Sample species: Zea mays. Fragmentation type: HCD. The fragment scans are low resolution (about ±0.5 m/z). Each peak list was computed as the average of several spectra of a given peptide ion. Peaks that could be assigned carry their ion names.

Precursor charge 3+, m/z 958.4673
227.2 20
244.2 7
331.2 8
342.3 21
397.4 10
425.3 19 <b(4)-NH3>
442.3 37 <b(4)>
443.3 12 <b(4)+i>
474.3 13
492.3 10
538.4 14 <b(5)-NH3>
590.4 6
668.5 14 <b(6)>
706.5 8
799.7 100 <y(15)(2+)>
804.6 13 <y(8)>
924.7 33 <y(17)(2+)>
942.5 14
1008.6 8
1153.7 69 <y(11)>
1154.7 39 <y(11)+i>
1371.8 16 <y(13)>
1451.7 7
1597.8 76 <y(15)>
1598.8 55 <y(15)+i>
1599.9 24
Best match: LNVDLLDGSVSYPESMPDHVEGSSVVK
Estimated probability: 90%
Chemical formula: C124H197N31O45S
Bond coverage: 7 of 26
Residues whose order the peaks leave open: L1-D4, D7-V10, S11-Y12, P13-E14, S15-M16, P17-H19, V20-K27